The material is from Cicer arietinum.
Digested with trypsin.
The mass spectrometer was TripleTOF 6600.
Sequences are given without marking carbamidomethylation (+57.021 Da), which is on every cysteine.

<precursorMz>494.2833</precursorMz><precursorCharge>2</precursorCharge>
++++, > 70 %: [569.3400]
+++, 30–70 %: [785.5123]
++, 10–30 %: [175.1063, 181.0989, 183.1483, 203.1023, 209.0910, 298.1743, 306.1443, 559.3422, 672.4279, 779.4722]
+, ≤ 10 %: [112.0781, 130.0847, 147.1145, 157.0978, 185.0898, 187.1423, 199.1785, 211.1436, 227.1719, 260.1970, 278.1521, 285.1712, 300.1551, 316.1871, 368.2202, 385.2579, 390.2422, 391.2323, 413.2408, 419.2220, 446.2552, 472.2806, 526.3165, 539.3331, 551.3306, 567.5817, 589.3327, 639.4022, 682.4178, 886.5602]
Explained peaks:
- 385.2579: y3 +PLR
- 472.2806: y4 +S
- 569.3400: y5 +P
- 285.1712: y5++
- 682.4178: y6 +L
- 779.4722: y7 +P
- 390.2422: y7++
- 209.0910: b2 +[Gln->pyro-Glu]-QP
- 306.1443: b3 +P
- 419.2220: b4 +L
- 368.2202: y3-NH3
- 551.3306: y5-H2O
- 181.0989: a2
- 278.1521: a3
- 391.2323: a4
- 157.0978: internal-PS-CO
- 183.1483: internal-PL-CO
- 185.0898: internal-PS
- 211.1436: internal-PL
- 298.1743: internal-LPS
- 589.3327: internal-PPLPSP
What it could be: {"[Gln->pyro-Glu]-QPPLPSPLR": "99%"}
Mods: cyclisation to pyroglutamate on the N-terminus
Molecular formula: C46H74N12O12
Theoretical neutral mass: 986.5549 Da
Precursor mass error: -2.9 ppm
Intensity explained: 63%
Cleavages seen: 5 of 8
Observed mass: 986.552 Da